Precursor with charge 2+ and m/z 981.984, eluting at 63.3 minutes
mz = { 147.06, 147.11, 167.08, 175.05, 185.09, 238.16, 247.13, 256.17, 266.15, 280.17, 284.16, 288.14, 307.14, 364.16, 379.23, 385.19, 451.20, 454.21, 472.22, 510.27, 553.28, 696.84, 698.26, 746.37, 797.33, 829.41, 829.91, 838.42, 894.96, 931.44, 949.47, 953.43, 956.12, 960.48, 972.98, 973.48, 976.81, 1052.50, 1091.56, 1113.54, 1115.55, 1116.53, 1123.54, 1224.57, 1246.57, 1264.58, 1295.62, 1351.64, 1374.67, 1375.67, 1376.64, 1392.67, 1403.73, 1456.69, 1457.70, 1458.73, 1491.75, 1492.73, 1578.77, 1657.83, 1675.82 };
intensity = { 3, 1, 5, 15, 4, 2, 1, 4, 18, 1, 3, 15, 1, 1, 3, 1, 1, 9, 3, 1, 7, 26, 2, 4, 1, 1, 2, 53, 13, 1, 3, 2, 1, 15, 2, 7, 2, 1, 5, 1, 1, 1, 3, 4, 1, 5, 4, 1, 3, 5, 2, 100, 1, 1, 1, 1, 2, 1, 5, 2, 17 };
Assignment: (+43.01)-MLPSVPATAVRVSC(+57.02)SGC(+57.02)K (prob. 99%)
Mods: carbamylation on the N-terminus, carbamidomethylation on C14 and carbamidomethylation on C17
Elemental formula: C80H139N25O26S3
Monoisotopic mass: 1961.9485 Da
Intensity explained: 86%
From protein: Zinc finger MYM-type protein 4 (ZMYM4, Q5VZL5)
Protein positions: 328-345
Organism: Homo sapiens
Precursor neutral mass: 1961.953 Da
Annotation: 147.06: a1 | 147.11: y1 | 167.08: PS-H2O internal | 175.05: b1 | 185.09: PS internal | 266.15: PSV-H2O internal | 284.16: PSV internal | 288.14: b2 | 307.14: y2 | 364.16: y3 | 385.19: b3 | 451.20: y4 | 454.21: b4-H2O | 472.22: b4 | 553.28: b5-H2O | 696.84: y13++ | 698.26: y6 | 746.37: y14++ | 797.33: y7 | 829.41: y16-H2O++ | 829.91: y16-NH3++ | 838.42: y16++ | 894.96: y17++ | 953.43: y8 | 972.98: precursor-H2O++ | 973.48: precursor-NH3++ | 1052.50: y9 | 1123.54: y10 | 1224.57: y11 | 1295.62: y12 | 1374.67: y13-H2O | 1375.67: y13-H2O isotope | 1392.67: y13 | 1491.75: y14 | 1578.77: y15 | 1657.83: y16-H2O | 1675.82: y16

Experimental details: Species of origin: Homo sapiens. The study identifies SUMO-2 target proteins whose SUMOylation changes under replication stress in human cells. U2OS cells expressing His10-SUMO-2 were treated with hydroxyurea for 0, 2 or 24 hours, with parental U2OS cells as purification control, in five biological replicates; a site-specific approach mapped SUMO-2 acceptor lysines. Sample details: strain: U2OS; treatment: untreated; time: 0 h; extract: His10-SUMO-2 conjugate purification (denaturing). Cleavage enzyme: trypsin. For these spectra the fragmentation method was HCD.